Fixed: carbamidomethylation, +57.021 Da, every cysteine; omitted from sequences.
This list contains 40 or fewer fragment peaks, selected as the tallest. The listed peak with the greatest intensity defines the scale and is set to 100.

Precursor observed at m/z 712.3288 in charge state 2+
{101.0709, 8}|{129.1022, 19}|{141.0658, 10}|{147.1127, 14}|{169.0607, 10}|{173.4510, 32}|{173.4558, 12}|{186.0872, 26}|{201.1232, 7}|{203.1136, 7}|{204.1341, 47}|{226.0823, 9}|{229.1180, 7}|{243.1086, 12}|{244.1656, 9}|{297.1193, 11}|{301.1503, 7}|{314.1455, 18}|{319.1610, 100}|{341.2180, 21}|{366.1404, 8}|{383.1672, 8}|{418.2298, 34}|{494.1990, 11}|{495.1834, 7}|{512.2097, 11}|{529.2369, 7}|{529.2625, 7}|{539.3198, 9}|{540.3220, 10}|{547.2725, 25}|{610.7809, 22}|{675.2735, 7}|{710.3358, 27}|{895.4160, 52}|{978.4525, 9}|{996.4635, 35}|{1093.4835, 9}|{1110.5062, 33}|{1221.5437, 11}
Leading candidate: ANQNTGQYEVDGK (99%)
Modifications: none | Elemental formula: C58H90N18O24 | Calculated mass: 1422.6375 Da | Precursor mass error: +3.9 ppm | Share of listed intensity explained: 78% | Bonds covered: 10 of 12 | Protein match: LPS-export porin (SMUL_0871, A0AA86DXL2) | Taxon: Sulfurospirillum multivorans | Observed mass: 1422.643 Da
What each peak is:
imm Q: 101.0709
y1-H2O: 129.1022
y1: 147.1127
b2-NH3: 169.0607
b2: 186.0872
internal EV-CO: 201.1232
y2: 204.1341
internal EV: 229.1180
internal NQ: 243.1086
b3-NH3: 297.1193
y3-H2O: 301.1503
b3: 314.1455
y3: 319.1610
y4: 418.2298
b5-NH3: 512.2097
b5: 529.2369
y5-H2O: 529.2625
y5: 547.2725
y11-H2O++: 610.7809
y6: 710.3358
y8: 895.4160
y9-H2O: 978.4525
y9: 996.4635
y10-NH3: 1093.4835
y10: 1110.5062
y11-NH3: 1221.5437

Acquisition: Species in the dataset: Sulfurospirillum multivorans and Sulfurospirillum cavolei NBRC 109482. Recorded for this sample: material: cells; extract: crude extract, short SDS gel cleanup. Digest: trypsin. Instrument and fragmentation method: Orbitrap Fusion, HCD.